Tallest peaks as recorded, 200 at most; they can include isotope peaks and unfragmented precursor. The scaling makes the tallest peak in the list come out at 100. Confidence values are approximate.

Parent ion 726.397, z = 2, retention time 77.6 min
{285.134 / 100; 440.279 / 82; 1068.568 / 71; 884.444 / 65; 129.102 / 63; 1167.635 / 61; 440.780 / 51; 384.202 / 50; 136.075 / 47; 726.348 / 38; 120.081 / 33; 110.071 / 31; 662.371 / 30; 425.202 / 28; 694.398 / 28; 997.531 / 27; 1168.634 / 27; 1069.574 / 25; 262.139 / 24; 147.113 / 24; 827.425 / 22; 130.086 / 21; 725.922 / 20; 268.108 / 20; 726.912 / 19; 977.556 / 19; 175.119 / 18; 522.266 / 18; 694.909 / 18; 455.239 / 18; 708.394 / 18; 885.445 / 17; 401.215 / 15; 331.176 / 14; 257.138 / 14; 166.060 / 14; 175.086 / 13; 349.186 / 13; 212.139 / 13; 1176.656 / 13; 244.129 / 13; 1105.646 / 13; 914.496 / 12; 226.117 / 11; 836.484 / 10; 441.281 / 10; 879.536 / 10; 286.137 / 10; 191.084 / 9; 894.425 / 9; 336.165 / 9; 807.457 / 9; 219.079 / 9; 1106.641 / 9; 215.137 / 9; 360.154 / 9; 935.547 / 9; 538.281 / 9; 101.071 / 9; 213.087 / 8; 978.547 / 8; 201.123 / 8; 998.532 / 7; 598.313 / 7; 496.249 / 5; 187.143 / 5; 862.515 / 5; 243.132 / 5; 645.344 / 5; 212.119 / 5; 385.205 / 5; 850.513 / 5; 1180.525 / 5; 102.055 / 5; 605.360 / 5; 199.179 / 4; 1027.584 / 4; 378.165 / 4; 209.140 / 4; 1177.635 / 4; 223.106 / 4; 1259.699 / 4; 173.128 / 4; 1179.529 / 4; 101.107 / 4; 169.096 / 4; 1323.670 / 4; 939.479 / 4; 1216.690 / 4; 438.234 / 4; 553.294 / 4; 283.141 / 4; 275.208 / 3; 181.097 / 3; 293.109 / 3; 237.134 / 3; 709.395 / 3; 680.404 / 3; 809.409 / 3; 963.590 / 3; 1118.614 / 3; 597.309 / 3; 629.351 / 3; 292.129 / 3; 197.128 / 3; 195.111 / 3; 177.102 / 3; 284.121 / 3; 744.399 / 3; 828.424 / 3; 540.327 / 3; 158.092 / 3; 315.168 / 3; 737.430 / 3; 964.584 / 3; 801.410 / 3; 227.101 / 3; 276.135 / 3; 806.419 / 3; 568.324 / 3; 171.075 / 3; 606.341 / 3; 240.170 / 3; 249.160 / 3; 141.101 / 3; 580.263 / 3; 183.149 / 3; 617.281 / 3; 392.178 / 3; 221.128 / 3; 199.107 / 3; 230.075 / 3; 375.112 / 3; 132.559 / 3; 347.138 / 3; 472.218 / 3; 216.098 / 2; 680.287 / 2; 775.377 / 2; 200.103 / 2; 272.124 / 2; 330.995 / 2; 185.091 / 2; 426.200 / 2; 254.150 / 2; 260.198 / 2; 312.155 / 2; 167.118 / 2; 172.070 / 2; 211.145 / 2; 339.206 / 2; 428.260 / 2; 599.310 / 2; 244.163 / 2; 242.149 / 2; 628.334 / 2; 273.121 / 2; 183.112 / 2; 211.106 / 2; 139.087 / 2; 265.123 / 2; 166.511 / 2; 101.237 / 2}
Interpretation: KM(ox)AQGLVGLIYDK [very strong, 99%]
Modifications: oxidation on M2
Chemical formula: C65H110N16O19S
Monoisotopic mass: 1450.7854 Da
Intensity explained: 24%
Bond coverage: 11 of 12
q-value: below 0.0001
Protein match: Elongation factor Ts, mitochondrial (MEDL_53439, A0A8S3U5U0)
Organism: Mytilus edulis
Observed mass: 1450.779 Da
Stretches of unproven order: G5-L6
Fragment annotation: 147.113: y1, 262.139: y2, 425.202: y3, 538.281: y4, 708.394: y6, 807.457: y7, 977.556: y9, 1105.646: y10, 1176.656: y11, 1323.670: y12, 276.135: b2, 645.344: b6, 744.399: b7, 801.410: b8, 401.215: b8++, 914.496: b9, 1027.584: b10, 129.102: y1-H2O, 130.086: y1-NH3, 244.129: y2-H2O, 1259.699: y12-CH4SO, 212.139: b2-CH4SO, 680.404: b7-CH4SO, 737.430: b8-CH4SO, 850.513: b9-CH4SO, 963.590: b10-CH4SO, 101.107: a1, 694.398: precursor-CH4SO++, 101.071: immonium Q, 136.075: immonium Y, 709.395: y6 isotope, 1106.641: y10 isotope

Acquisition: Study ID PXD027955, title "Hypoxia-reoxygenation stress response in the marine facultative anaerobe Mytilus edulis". Source organism: Mytilus edulis. Recorded for this sample: material: digestive gland mitochondria; extract: phosphoprotein enrichment; treatment: normoxic control. Protein digestion was performed with trypsin. Measured on Q Exactive.